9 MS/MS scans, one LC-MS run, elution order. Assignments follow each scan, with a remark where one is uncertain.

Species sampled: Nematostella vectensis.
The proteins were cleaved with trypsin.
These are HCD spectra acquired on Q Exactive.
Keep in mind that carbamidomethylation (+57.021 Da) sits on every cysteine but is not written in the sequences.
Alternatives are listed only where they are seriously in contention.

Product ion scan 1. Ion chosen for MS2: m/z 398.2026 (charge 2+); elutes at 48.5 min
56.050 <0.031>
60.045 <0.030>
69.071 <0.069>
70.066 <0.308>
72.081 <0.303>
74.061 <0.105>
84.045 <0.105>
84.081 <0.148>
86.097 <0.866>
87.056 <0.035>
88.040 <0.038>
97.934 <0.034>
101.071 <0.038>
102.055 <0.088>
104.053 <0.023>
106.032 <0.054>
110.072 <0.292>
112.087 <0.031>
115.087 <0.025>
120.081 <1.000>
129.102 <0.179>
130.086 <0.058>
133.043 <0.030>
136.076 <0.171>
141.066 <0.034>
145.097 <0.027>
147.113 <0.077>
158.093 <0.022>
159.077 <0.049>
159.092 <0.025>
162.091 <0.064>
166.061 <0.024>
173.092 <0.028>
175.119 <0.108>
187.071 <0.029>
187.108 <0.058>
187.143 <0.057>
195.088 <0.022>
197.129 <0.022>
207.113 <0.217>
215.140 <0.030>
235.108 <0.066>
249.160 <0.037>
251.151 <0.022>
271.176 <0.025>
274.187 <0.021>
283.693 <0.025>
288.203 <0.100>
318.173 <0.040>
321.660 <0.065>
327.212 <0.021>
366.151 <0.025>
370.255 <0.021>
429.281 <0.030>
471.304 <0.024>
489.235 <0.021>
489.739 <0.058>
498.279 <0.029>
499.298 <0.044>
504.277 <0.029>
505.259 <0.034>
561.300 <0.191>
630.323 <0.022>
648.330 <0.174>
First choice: FSGSEIR
Confidence: 85%
Matched intensity: 51% | Backbone bonds with an ion: 5 of 6 | Stretches of unproven order: S4-E5
Ions assigned: {"60.045": "immonium S", "84.045": "immonium E-H2O", "86.097": "immonium L/I", "102.055": "immonium E", "112.087": "immonium R-NH3", "120.081": "immonium F", "158.093": "y1-NH3", "175.119": "y1", "207.113": "a2", "235.108": "b2", "271.176": "y2-NH3", "288.203": "y2", "504.277": "y4", "561.300": "y5", "630.323": "y6-H2O", "648.330": "y6"}

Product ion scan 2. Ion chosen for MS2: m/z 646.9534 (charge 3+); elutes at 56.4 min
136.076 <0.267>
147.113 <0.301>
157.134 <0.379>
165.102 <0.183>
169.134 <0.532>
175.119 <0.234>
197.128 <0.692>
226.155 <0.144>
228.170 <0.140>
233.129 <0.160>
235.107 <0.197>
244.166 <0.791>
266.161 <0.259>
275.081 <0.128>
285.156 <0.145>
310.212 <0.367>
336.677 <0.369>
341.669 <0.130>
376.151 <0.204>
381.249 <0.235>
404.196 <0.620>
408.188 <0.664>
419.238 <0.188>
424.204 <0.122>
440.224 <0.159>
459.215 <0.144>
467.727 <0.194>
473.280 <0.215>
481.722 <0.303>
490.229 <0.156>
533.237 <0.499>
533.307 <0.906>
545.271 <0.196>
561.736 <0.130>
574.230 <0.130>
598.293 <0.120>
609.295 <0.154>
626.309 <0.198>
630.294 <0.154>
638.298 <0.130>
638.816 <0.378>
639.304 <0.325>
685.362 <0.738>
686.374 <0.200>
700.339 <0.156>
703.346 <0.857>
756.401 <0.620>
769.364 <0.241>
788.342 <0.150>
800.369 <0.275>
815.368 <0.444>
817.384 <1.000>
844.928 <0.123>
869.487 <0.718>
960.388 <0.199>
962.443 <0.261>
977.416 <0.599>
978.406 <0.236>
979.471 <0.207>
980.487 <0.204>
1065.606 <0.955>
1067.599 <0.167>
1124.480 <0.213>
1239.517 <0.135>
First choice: unassigned
Seems to contain ions of: KVPVIAPDQGLR [z=2] - y1 175.119, b2 228.170, y4 473.280, y6 685.362, y7 756.401, y8 869.487, y10 1065.606

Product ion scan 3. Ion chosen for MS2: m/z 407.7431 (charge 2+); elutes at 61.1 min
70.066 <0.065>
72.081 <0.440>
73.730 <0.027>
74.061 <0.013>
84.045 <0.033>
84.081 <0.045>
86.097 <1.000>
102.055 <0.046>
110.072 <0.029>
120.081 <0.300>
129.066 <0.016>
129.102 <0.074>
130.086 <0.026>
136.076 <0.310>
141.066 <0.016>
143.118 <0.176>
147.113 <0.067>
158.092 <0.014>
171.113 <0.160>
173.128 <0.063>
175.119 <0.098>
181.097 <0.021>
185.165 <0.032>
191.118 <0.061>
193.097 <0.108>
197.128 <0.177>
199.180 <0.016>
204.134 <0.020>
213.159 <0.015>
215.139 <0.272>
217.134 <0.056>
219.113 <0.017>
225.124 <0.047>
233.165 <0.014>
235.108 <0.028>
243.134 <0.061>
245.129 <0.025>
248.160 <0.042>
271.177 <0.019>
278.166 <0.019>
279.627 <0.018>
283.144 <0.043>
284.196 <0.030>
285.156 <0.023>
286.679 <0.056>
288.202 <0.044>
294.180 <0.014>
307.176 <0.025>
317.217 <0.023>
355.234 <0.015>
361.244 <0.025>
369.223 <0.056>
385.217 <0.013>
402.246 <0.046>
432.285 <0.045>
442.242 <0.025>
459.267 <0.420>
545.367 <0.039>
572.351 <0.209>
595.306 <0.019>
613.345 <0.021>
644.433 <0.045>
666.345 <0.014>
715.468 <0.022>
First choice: ELLGNIR
Confidence: 85%
Matched intensity: 46% | Backbone bonds with an ion: 5 of 6 | Stretches of unproven order: E1-L2
Ions assigned: {"84.045": "immonium E-H2O", "86.097": "immonium L/I", "102.055": "a1", "158.092": "y1-NH3", "175.119": "y1", "215.139": "a2", "225.124": "b2-H2O", "243.134": "b2", "271.177": "y2-NH3", "278.166": "y5-NH3^2", "284.196": "int(LLG)", "285.156": "int(LGN)", "286.679": "y5^2", "288.202": "y2", "385.217": "y3-NH3", "402.246": "y3", "442.242": "y4-NH3", "459.267": "y4", "572.351": "y5"}
Apparently also in the isolation window: VAVIALTK [z=2] - y1 147.113, b2 171.113, y2 248.160, y3 361.244, y4 432.285, y5 545.367, y6 644.433, y7 715.468

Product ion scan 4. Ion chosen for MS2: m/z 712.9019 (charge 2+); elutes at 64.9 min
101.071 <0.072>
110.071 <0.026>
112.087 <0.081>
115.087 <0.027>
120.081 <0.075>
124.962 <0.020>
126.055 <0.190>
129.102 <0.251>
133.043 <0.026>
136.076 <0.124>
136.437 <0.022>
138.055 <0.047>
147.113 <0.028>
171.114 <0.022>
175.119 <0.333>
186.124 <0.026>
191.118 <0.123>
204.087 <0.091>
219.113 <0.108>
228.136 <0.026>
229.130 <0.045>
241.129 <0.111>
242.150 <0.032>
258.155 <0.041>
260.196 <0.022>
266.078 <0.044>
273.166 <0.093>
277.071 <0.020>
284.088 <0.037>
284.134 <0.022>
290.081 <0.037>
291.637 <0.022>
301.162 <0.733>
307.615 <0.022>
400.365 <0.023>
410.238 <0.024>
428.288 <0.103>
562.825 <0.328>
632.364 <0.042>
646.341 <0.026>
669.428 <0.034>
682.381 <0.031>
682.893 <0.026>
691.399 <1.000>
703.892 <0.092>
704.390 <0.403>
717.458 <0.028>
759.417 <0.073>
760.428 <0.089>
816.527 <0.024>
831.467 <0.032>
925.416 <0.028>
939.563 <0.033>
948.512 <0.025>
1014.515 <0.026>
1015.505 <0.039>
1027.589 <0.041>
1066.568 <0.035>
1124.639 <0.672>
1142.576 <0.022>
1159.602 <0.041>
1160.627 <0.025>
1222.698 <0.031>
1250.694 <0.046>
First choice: no confident match

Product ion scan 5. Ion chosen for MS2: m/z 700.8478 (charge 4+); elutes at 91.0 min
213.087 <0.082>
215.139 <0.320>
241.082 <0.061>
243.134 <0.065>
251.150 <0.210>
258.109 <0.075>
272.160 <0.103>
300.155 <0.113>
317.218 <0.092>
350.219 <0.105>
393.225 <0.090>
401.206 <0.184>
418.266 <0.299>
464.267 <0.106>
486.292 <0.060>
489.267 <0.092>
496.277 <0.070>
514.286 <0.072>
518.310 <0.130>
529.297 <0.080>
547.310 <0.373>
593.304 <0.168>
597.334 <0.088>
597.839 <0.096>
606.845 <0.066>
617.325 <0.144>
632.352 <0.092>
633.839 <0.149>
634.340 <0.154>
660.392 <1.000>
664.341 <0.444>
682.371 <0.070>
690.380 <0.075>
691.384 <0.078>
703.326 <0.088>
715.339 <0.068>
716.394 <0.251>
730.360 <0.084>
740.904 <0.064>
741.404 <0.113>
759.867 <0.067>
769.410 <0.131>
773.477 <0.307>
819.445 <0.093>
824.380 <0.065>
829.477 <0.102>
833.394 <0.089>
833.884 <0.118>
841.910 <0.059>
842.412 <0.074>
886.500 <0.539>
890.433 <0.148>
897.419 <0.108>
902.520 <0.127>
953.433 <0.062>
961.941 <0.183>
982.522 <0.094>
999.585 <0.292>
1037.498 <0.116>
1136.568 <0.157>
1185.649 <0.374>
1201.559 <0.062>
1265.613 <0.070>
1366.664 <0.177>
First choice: no peptide assigned

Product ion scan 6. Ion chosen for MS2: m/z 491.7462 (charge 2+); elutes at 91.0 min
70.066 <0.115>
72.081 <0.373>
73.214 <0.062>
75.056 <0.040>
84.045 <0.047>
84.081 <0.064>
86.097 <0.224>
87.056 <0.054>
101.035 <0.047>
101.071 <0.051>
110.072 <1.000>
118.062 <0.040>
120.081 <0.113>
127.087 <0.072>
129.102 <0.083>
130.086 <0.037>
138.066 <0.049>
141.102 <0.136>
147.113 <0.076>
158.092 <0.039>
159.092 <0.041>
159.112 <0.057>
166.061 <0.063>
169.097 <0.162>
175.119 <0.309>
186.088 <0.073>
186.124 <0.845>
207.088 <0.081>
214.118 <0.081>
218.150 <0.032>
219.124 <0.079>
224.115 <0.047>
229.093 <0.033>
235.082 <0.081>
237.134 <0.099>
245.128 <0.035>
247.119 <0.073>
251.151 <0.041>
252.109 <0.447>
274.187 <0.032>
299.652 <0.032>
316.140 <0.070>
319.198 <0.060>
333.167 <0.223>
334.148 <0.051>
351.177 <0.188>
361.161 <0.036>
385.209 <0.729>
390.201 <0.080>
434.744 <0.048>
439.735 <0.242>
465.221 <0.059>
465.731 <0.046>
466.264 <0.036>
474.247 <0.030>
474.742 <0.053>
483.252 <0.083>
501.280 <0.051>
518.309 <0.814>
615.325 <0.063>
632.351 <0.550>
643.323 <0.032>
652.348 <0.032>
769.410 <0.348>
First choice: no confident match

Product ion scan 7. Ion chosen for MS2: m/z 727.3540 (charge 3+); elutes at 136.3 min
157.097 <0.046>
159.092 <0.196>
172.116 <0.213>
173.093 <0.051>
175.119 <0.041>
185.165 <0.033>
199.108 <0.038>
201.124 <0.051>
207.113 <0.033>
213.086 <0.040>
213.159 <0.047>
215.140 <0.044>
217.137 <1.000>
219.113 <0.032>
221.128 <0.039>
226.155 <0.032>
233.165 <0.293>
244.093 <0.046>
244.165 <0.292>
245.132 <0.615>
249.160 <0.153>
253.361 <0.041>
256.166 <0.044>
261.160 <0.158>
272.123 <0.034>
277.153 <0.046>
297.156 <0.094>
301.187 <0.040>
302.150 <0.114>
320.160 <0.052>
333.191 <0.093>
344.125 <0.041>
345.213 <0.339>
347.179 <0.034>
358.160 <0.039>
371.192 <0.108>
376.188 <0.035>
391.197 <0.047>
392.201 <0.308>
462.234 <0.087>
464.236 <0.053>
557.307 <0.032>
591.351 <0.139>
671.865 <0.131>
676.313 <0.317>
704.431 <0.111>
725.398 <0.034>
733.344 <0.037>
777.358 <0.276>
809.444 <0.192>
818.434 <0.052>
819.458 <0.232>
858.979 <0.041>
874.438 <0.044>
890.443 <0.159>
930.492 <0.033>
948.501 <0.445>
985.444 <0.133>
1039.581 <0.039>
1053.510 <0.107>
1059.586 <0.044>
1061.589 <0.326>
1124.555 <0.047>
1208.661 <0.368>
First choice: unknown

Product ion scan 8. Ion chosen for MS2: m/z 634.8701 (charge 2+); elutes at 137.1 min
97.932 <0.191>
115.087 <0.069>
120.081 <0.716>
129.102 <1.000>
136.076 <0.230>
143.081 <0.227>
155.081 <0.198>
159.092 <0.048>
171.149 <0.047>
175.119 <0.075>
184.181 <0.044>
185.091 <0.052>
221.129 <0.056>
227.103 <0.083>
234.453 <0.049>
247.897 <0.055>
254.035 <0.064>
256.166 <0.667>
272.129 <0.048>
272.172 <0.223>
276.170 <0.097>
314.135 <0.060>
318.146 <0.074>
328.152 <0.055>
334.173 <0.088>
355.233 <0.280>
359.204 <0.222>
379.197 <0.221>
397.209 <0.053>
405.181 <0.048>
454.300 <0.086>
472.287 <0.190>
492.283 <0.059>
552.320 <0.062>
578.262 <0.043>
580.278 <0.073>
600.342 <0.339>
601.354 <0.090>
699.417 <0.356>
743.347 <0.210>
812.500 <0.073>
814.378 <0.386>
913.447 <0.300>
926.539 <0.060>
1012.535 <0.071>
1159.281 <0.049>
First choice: KSGTKTPPISPR
Confidence: 70%
Ions assigned: {"175.119": "y1", "272.172": "y2", "359.204": "y3", "472.287": "y4", "552.320": "y5-NH3"}

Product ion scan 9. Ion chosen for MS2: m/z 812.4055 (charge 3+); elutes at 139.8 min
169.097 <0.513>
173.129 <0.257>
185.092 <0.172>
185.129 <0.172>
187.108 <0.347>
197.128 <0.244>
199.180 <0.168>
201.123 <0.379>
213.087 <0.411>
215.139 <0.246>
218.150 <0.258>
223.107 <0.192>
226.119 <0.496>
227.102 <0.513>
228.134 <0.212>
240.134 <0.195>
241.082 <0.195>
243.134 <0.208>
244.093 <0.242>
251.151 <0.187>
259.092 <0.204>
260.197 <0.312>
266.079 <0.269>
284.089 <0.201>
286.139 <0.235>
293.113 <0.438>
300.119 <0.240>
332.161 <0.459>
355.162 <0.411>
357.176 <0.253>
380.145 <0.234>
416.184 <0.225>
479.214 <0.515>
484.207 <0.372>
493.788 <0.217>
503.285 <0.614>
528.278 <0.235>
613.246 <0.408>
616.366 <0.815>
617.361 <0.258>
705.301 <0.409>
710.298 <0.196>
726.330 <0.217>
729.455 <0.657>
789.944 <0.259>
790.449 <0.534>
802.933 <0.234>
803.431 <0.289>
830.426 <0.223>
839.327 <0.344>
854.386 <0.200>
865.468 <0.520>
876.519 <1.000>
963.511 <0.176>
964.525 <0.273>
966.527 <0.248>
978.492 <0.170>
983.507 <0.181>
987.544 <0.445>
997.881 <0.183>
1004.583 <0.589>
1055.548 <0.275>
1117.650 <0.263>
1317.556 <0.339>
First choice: none found